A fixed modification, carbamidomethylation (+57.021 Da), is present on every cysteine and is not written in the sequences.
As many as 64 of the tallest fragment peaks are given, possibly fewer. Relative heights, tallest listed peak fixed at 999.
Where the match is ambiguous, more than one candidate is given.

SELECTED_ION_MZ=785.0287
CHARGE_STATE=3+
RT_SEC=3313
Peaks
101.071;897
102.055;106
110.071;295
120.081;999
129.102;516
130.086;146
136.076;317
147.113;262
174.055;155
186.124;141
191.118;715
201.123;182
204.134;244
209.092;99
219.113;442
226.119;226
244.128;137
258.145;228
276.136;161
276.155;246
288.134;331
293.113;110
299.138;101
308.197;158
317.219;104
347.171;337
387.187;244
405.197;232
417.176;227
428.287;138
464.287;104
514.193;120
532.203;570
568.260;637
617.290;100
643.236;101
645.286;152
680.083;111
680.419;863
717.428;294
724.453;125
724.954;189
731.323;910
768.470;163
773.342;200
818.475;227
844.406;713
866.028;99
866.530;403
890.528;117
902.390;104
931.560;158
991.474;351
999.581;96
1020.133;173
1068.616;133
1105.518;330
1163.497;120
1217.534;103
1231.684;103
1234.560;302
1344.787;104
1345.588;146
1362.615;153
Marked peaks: y1 147.113, y2 276.155, y3 405.197, y4 568.260, y5 731.323, y6 844.406, y7 991.474, y8 1105.518, y9 1234.560, b2 219.113, b3 347.171, y1-H2O 129.102, y1-NH3 130.086, y2-H2O 258.145, y3-H2O 387.187, y9-NH3 1217.534, a2 191.118, internal QP 226.119, internal FQ 276.136, internal PW[Trp->Kynurenin] 288.134, internal YE 293.113, internal PW[Trp->Kynurenin]E 417.176, internal PW[Trp->Kynurenin]ED 532.203, internal PW[Trp->Kynurenin]EDI 645.286, internal PW[Trp->Kynurenin]EDIQ 773.342, Q immonium 101.071, E immonium 102.055, F immonium 120.081, Y immonium 136.076
Candidate sequences:
* AFQPW[Trp->Kynurenin]EDIQENFLYYEEK (85%)
Modified residues: oxidation to kynurenine on W5 | Matched intensity: 64% | Backbone bonds with an ion: 11 of 17 | Source protein: C->U-editing enzyme APOBEC-2 (APOBEC2, Q9Y235) | Position in protein: 201-218 | Organism: Homo sapiens

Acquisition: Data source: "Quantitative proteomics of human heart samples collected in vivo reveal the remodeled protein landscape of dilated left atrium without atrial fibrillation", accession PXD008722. Taxonomy: Homo sapiens. Conditions of this sample: material: right atrium biopsy; clinical group: mitral valve regurgitation; fraction: 7. Protein cleavage by trypsin. Tandem mass spectra were obtained on Q Exactive by means of HCD fragmentation.